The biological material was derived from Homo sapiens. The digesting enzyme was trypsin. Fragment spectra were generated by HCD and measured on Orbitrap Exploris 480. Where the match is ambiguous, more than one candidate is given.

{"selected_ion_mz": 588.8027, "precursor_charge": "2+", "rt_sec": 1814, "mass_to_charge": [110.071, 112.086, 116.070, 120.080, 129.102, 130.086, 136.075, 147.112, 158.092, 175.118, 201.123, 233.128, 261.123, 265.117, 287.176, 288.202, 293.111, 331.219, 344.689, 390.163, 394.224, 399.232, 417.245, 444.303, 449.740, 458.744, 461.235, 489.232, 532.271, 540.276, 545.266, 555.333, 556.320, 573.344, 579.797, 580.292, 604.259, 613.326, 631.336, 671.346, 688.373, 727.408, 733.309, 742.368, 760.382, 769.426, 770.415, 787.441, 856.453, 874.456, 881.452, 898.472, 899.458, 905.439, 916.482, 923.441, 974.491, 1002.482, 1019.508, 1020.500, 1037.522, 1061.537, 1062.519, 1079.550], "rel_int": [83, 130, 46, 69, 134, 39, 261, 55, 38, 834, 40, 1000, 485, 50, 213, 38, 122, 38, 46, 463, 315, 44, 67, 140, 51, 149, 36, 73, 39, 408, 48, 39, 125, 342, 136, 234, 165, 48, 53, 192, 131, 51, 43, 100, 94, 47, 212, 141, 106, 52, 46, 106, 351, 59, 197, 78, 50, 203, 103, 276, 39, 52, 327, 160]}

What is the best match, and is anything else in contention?
PYEVDELRR (0.99)

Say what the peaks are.
112.086 is imm(R-NH3); 136.075 is imm(Y); 158.092 is y1-NH3; 175.118 is y1; 233.128 is a2; 261.123 is b2; 265.117 is internal YE-CO; 287.176 is y4^2+; 293.111 is internal YE; 331.219 is y2; 344.689 is y5^2+; 390.163 is b3; 394.224 is y6^2+; 399.232 is internal ELR; 444.303 is y3; 449.740 is y7-H2O^2+; 458.744 is y7^2+; 461.235 is a4; 489.232 is b4; 540.276 is y8^2+; 555.333 is y4-H2O; 556.320 is y4-NH3; 573.344 is y4; 579.797 is precursor-H2O^2+; 580.292 is precursor-NH3^2+; 604.259 is b5; 671.346 is y5-NH3; 688.373 is y5; 769.426 is y6-H2O; 770.415 is y6-NH3; 787.441 is y6; 898.472 is y7-H2O; 899.458 is y7-NH3; 916.482 is y7; 974.491 is a8; 1002.482 is b8; 1061.537 is y8-H2O; 1062.519 is y8-NH3; 1079.550 is y8

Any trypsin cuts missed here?
1; cleavage was missed after R8.

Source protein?
Probable ATP-dependent RNA helicase DDX17 (DDX17, Q92841), residues 146 to 154.

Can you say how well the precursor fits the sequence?
The m/z should be 588.8040 in theory, so the error is -2.2 ppm.